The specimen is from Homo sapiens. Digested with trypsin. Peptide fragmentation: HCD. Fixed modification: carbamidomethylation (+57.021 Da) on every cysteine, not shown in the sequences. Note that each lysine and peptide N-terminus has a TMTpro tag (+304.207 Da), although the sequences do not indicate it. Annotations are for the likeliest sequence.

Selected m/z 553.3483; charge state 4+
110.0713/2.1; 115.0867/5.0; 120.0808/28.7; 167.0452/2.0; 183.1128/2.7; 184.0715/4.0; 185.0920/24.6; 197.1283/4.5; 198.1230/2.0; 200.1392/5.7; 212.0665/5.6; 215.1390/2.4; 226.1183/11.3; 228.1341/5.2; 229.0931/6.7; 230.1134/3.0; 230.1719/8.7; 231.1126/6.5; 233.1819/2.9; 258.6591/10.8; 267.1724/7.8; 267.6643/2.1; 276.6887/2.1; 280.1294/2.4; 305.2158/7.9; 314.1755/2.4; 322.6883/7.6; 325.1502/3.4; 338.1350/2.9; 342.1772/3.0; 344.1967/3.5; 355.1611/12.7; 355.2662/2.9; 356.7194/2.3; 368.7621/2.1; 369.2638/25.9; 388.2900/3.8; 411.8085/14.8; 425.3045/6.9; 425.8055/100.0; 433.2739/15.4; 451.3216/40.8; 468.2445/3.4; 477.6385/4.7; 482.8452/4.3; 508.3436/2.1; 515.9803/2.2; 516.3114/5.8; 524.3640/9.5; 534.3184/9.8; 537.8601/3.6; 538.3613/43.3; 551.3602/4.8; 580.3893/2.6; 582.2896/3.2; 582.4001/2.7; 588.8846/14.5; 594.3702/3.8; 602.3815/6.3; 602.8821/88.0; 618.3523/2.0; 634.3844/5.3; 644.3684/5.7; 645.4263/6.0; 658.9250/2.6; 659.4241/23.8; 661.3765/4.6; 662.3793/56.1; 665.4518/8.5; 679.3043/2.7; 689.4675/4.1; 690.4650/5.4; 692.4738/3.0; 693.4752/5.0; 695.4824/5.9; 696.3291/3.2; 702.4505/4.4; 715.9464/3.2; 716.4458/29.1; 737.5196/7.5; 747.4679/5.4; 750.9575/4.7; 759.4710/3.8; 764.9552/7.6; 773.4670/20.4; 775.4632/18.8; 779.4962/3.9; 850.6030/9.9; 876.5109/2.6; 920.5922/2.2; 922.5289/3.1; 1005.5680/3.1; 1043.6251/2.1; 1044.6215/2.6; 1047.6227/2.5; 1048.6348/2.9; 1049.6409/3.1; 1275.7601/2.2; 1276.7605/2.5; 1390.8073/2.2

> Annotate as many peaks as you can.
internal IT-H2O: 197.1283
internal PQ-CO: 198.1230
internal LN-CO: 200.1392
internal IT: 215.1390
internal PQ: 226.1183
internal LN: 228.1341
internal NN: 229.0931
y2(2+): 276.6887
tag ion: 305.2158
internal LNN: 342.1772
internal PQE: 355.1611
b1(2+): 369.2638
b2(2+): 425.8055
y1: 451.3216
internal IPQE: 468.2445
b4(2+): 538.3613
internal PQELN: 582.2896
b5-NH3(2+): 594.3702
b5(2+): 602.8821
b6(2+): 659.4241
y3: 665.4518
internal PQELNN: 696.3291
b7(2+): 716.4458
b1: 737.5196
b8-NH3(2+): 764.9552
b8(2+): 773.4670
y4: 779.4962
b2: 850.6030
y5-NH3: 876.5109

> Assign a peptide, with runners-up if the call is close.
KIPQELNNITK (99%)

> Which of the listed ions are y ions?
y1, y2, y3 and y4.